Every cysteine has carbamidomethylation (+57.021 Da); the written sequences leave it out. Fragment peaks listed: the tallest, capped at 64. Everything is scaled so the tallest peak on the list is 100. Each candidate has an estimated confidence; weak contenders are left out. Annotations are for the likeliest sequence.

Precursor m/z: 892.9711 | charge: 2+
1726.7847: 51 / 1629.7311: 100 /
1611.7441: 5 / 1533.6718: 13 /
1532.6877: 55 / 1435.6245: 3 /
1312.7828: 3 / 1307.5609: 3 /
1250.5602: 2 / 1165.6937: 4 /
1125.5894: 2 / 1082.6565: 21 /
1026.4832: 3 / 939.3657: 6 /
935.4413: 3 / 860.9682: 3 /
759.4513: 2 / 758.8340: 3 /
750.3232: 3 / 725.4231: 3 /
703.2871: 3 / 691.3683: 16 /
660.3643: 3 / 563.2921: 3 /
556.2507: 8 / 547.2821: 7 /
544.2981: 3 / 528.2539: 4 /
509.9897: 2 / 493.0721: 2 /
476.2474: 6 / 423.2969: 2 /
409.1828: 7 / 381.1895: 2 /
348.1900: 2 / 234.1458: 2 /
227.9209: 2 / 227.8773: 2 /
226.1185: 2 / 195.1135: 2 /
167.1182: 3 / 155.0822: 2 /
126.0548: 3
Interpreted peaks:
234.1458	y2 +SK
348.1900	y4 +GG
476.2474	y6 +GA
547.2821	y7 +A
660.3643	y8 +I
1082.6565	y12
409.1828	b4
556.2507	b5 +F
703.2871	b6 +M[Oxidation]
1125.5894	b10
563.2921	b10^2
1165.6937	y13-64
381.1895	a4
528.2539	a5
860.9682	precursor-64^2
Ranked matches:
1) AAEHFM[Oxidation]PLIVIAGAGGSK - 90%
Modifications: oxidation on M6 | Chemical formula: C80H129N21O23S | Monoisotopic mass: 1783.9291 Da | Share of listed intensity explained: 21% | Bond coverage: 8 of 17 | Order not fixed by the main ion series: A1-H4, P7-V10, G13-A14, S17-K18

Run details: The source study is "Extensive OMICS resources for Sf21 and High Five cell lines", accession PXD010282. Species listed for the study: Spodoptera frugiperda and Trichoplusia ni. Recorded for this sample: strain: High Five; material: cells; extract: tryptic peptides, high pH reversed-phase prefractionated; method: MaxQuant Andromeda peak list, HCD FTMS. The proteins had been digested by trypsin. Multiply charged fragments may be listed at their singly charged m/z, since the data were charge-deconvoluted.